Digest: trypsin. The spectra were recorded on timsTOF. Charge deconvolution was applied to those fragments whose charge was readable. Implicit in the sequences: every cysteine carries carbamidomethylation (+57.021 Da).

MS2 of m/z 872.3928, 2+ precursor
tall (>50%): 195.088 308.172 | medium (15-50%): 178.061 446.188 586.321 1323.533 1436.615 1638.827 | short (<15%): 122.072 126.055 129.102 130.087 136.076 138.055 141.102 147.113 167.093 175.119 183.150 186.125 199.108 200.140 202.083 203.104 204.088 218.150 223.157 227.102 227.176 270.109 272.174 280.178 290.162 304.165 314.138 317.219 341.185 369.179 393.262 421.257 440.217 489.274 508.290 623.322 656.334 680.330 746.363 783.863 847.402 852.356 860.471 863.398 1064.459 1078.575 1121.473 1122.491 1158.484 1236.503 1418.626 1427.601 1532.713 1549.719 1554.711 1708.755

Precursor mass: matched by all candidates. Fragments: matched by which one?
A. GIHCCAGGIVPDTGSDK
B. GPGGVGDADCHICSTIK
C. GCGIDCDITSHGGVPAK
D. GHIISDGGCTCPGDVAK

D. Matched b and y ions by option: 3 for A, 2 for B, 2 for C and 21 for D.

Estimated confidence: very strong
Assigned peaks: 129.102 (y1-H2O), 130.087 (y1-NH3), 147.113 (y1), 167.093 (a2), 195.088 (b2), 200.140 (y2-H2O), 218.150 (y2), 227.176 (int II), 270.109 (int PGD), 280.178 (a3), 290.162 (b3-H2O), 308.172 (b3), 317.219 (y3), 369.179 (b8++), 393.262 (a4), 421.257 (b4), 440.217 (int PGDVA), 489.274 (y5), 508.290 (b5), 586.321 (y6), 623.322 (b6), 680.330 (b7), 746.363 (y7), 847.402 (y8), 863.398 (precursor-H2O++), 1064.459 (y10), 1121.473 (y11), 1158.484 (b11), 1236.503 (y12), 1323.533 (y13), 1418.626 (y14-H2O), 1436.615 (y14), 1549.719 (y15)